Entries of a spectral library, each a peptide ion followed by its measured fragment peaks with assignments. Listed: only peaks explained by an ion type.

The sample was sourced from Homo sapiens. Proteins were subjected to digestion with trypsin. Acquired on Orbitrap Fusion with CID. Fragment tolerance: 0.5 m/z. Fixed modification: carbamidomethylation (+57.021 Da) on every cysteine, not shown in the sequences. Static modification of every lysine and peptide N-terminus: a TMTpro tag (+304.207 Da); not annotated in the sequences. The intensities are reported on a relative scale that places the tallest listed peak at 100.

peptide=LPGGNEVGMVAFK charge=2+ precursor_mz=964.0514
390.37 14 a1
418.35 46 b1
419.34 4 b1 isotope
451.35 16 y1
598.48 18 y2
599.43 4 y2 isotope
669.49 25 y3
670.49 6 y3 isotope
743.46 4 b5
755.40 22 y12++
768.50 13 y4
872.57 13 b6
899.65 5 y5
900.73 4 y5 isotope
938.64 3 y6-H2O
956.59 12 y6
971.61 6 b7
1028.64 6 b8
1055.65 11 y7
1056.74 5 y7 isotope
1159.61 11 b9
1160.65 5 b9 isotope
1184.75 4 y8
1258.71 18 b10
1259.66 7 b10 isotope
1329.75 13 b11
1330.78 6 b11 isotope
1355.74 4 y10
1476.80 9 b12
1477.76 5 b12 isotope
1492.80 4 y12-NH3
1509.83 100 y12
1510.78 47 y12 isotope
Probability correct: 99%